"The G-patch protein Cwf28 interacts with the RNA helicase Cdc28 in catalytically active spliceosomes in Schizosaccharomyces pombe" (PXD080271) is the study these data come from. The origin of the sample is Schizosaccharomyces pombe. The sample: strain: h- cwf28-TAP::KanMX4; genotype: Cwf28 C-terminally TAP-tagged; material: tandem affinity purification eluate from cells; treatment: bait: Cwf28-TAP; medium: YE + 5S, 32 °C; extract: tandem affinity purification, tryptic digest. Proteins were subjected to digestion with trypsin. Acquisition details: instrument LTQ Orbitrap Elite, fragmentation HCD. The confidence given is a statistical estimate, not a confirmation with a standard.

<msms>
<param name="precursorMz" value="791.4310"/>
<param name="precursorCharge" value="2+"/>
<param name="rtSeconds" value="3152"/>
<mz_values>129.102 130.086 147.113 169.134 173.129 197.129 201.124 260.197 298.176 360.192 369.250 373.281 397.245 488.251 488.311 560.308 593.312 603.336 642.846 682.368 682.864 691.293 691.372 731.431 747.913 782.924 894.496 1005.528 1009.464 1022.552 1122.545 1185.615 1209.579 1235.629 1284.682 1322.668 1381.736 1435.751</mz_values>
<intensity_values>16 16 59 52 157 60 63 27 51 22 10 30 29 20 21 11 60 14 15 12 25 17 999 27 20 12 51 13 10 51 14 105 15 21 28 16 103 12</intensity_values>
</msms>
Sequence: SLPVYQYKDDLLK - confident, 99%
Modified residues: none
Intensity explained: 97%
Cleavages seen: 12 of 12
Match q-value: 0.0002
Protein: Pre-mRNA-splicing factor ATP-dependent RNA helicase-like protein cdc28 (cdc28, Q10752)
Position in protein: 417-429
Order not fixed by the main ion series: none
Assignments: 691.372 -> y11^2+; 173.129 -> a2; 1185.615 -> y9; 1381.736 -> y11; 201.124 -> b2; 197.129 -> int(PV); 593.312 -> y9^2+; 147.113 -> y1; 169.134 -> int(PV-28); 298.176 -> b3; 1022.552 -> y8; 894.496 -> y7; 373.281 -> y3; 397.245 -> b4; 1284.682 -> y10; 260.197 -> y2; 731.431 -> y6; 682.864 -> y11-17^2+; 360.192 -> int(PVY); 488.311 -> y4; 488.251 -> int(PVYQ); 747.913 -> y12^2+; 130.086 -> y1-17; 1322.668 -> b11; 129.102 -> y1-18; 642.846 -> y10^2+; 1209.579 -> b10; 603.336 -> y5; 1005.528 -> y8-17; 1435.751 -> b12; 682.368 -> y11-18^2+; 782.924 -> prec-17^2+; 560.308 -> b5; 369.250 -> a4